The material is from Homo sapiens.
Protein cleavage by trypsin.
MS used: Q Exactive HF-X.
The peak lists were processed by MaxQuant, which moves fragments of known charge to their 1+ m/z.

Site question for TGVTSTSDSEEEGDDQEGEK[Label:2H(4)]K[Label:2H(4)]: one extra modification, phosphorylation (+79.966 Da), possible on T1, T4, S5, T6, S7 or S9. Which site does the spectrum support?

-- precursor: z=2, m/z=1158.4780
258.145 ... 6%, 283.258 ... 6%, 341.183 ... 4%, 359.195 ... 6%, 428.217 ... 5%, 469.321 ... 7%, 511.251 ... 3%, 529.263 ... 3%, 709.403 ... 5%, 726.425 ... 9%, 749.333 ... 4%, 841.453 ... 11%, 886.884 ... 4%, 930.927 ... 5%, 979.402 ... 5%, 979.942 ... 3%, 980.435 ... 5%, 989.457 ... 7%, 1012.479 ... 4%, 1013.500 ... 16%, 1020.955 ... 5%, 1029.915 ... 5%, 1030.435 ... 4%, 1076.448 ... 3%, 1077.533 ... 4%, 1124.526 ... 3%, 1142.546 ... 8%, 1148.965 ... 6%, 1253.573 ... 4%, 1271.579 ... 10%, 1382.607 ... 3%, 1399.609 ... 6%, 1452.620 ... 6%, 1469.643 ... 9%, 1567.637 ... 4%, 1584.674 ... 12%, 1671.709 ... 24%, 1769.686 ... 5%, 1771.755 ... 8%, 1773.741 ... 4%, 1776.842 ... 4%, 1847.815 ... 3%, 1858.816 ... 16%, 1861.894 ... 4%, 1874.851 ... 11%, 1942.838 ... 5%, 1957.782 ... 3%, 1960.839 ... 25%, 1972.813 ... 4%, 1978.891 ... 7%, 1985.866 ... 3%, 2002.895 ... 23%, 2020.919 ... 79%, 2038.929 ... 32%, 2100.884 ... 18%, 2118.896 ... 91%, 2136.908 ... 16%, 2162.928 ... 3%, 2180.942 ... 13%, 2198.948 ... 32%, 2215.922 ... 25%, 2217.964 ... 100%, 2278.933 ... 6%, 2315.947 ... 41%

The observation of b8 at 749.333 and y13 at 1567.637 is consistent with S9 and inconsistent with S7. Take b8 at 749.333, y13 at 1567.637 and y15 at 1769.686: this evidence fits S9 and not T6. The ion evidence from b8 at 749.333, y13 at 1567.637 and y15 at 1769.686 matches a modified S9 and not a modification on S5. The modified residue is S9: TGVTSTSDS[Phospho]EEEGDDQEGEK[Label:2H(4)]K[Label:2H(4)].

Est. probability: 99%
Peak identities: 283.258 is y2 +K[Label:2H(4)]K[Label:2H(4)], 469.321 is y4 +GE, 726.425 is y6 +QE, 841.453 is y7 +D, 1013.500 is y9 +GD, 1142.546 is y10 +E, 1271.579 is y11 +E, 1567.637 is y13 +S[Phospho]E, 1769.686 is y15 +SD, 1957.782 is y17 +ST, 979.402 is y17(2+), 1029.915 is y18(2+) +T, 258.145 is b3 +TGV, 359.195 is b4 +T, 749.333 is b8, 709.403 is y6-17, 1124.526 is y10-18, 1253.573 is y11-18, 1382.607 is y12-18, 1469.643 is y13-98, 1584.674 is y14-98, 1671.709 is y15-98, 886.884 is y16-98(2+), 1960.839 is y18-98, 341.183 is b4-18, 428.217 is b5-18, 529.263 is b6-18, 1076.448 is b11-98, 2315.947 is precursor